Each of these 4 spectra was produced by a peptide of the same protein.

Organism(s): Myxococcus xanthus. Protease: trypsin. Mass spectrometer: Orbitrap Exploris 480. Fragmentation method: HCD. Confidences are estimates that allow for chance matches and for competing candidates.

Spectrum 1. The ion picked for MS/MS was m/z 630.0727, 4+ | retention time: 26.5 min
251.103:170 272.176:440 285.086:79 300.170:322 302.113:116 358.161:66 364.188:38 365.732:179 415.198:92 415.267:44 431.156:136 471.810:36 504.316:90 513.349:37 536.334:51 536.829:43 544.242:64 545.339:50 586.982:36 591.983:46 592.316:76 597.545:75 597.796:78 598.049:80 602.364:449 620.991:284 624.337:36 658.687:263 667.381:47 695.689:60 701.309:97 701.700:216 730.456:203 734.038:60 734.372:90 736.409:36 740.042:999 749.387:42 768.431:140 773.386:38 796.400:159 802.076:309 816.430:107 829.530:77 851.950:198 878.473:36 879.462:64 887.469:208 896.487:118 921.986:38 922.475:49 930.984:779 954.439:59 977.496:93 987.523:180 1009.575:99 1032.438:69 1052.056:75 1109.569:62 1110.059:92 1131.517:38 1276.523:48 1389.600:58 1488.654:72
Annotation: [(545.34, "y5"), (602.36, "y6 +G"), (730.46, "y7 +K"), (365.73, "y7²⁺"), (829.53, "y8 +V"), (415.27, "y8²⁺"), (471.81, "y9²⁺ +I"), (536.33, "y10²⁺ +E"), (736.41, "y13²⁺ +ERD"), (816.43, "y14²⁺ +C[+57.0215]"), (851.95, "y15²⁺ +A"), (887.47, "y16²⁺ +A"), (591.98, "y16³⁺"), (930.98, "y17²⁺ +S"), (620.99, "y17³⁺"), (987.52, "y18²⁺ +I"), (658.69, "y18³⁺"), (1052.06, "y19²⁺ +E"), (701.70, "y19³⁺"), (1109.57, "y20²⁺ +D"), (740.04, "y20³⁺"), (802.08, "y21³⁺ +W"), (300.17, "b2 +IW"), (415.20, "b3 +D"), (544.24, "b4 +E"), (878.47, "y16-H2O²⁺"), (921.99, "y17-H2O²⁺"), (922.48, "y17-NH3²⁺"), (272.18, "a2"), (302.11, "int. WD"), (358.16, "int. DEI"), (431.16, "int. WDE"), (592.32, "y16³⁺ isotope")]
Interpretation: IWDEISAAC[+57.0215]ERDEIVKGTIVGR, firm, 99%

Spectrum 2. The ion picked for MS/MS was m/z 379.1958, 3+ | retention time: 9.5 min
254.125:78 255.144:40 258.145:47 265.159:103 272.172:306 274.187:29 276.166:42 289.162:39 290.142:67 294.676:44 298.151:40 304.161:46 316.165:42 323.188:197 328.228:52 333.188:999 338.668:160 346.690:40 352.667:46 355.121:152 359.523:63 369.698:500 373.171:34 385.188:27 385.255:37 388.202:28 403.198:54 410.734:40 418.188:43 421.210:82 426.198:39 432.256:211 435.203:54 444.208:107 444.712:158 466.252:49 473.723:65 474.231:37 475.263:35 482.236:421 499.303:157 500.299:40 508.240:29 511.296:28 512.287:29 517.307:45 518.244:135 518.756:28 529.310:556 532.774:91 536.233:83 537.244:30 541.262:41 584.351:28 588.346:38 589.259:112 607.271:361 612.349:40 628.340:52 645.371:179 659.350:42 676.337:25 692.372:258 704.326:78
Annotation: [(276.17, "y2 +TR"), (333.19, "y3 +G"), (432.26, "y4 +V"), (529.31, "y5 +P"), (265.16, "y5²⁺"), (692.37, "y6 +Y"), (346.69, "y6²⁺"), (410.73, "y7²⁺ +K"), (475.26, "y8²⁺ +E"), (532.77, "y9²⁺ +D"), (444.21, "b4"), (607.27, "b5 +Y"), (704.33, "b6 +P"), (352.67, "b6²⁺"), (316.17, "y3-NH3"), (511.30, "y5-H2O"), (512.29, "y5-NH3"), (466.25, "y8-H2O²⁺"), (426.20, "b4-H2O"), (589.26, "b5-H2O"), (258.15, "int. EK"), (373.17, "int. DEK"), (403.20, "int. EKY-H2O"), (421.21, "int. EKY"), (536.23, "int. DEKY")]
Interpretation: ADEKYPVGTR, firm, 99%

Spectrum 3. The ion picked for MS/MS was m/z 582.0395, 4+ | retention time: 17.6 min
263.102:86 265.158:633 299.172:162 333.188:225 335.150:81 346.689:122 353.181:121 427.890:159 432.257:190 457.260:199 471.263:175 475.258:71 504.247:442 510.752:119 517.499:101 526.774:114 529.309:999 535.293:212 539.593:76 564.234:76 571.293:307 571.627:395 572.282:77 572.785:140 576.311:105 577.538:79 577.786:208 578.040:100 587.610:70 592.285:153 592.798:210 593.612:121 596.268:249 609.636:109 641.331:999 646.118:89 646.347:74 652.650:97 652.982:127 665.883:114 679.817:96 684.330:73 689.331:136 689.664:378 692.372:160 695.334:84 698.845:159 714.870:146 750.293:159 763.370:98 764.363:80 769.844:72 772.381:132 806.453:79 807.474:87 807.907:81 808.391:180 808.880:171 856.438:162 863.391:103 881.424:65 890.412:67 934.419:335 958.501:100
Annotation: [(333.19, "y3 +GTR"), (432.26, "y4 +V"), (529.31, "y5 +P"), (265.16, "y5²⁺"), (692.37, "y6 +Y"), (346.69, "y6²⁺"), (475.26, "y8²⁺ +EK"), (646.35, "y11²⁺ +RAD"), (714.87, "y12²⁺ +H"), (807.91, "y13²⁺ +W"), (856.44, "y14²⁺ +P"), (571.29, "y14³⁺"), (609.64, "y15³⁺ +D"), (652.65, "y16³⁺ +E"), (695.33, "y17³⁺ +Q"), (353.18, "b3-NH3"), (596.27, "b5-H2O"), (679.82, "b11-H2O²⁺"), (808.39, "b13-H2O²⁺"), (808.88, "b13-NH3²⁺"), (890.41, "b14-NH3²⁺"), (577.54, "p-H2O⁴⁺"), (577.79, "p-NH3⁴⁺"), (571.63, "y14³⁺ isotope"), (578.04, "p-NH3⁴⁺ isotope"), (652.98, "y16³⁺ isotope")]
Interpretation: QIQEDPWHRADEKYPVGTR, firm, 99%

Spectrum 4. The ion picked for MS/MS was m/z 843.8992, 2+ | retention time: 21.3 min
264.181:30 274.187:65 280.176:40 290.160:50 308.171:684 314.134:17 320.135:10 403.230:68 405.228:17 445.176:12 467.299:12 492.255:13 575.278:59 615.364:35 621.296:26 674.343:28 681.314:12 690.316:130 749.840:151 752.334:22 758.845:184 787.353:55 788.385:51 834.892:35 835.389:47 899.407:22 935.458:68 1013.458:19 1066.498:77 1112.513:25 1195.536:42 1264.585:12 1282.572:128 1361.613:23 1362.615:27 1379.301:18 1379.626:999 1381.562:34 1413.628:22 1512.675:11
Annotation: [(274.19, "y2 +VR"), (403.23, "y3 +E"), (575.28, "y5 +GD"), (674.34, "y6 +V"), (788.39, "y7 +N"), (935.46, "y8 +F"), (1066.50, "y9 +M"), (1195.54, "y10 +E"), (1282.57, "y11 +S"), (1379.63, "y12 +P"), (690.32, "y12²⁺"), (758.85, "y13²⁺ +H"), (787.35, "y14²⁺ +G"), (308.17, "b3 +IGH"), (405.23, "b4 +P"), (492.26, "b5 +S"), (621.30, "b6 +E"), (752.33, "b7 +M"), (899.41, "b8 +F"), (1013.46, "b9 +N"), (1112.51, "b10 +V"), (1512.68, "b14"), (1361.61, "y12-H2O"), (681.31, "y12-H2O²⁺"), (749.84, "y13-H2O²⁺"), (290.16, "b3-H2O"), (280.18, "a3"), (834.89, "p-H2O²⁺"), (835.39, "p-NH3²⁺"), (314.13, "int. PSE"), (445.18, "int. PSEM"), (1362.62, "y12-H2O isotope")]
Interpretation: IGHPSEMFNVGDEVR, firm, 99%

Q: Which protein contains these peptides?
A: Small ribosomal subunit protein bS1 (BHS09_18710, A0A4Y6CGN8).

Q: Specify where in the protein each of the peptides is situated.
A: IWDEISAACERDEIVKGTIVGR (111-132), IGHPSEMFNVGDEVR (244-258), QIQEDPWHRADEKYPVGTR (277-295), ADEKYPVGTR (286-295).

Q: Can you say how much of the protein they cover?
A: 56 of 570 residues; coverage 10%.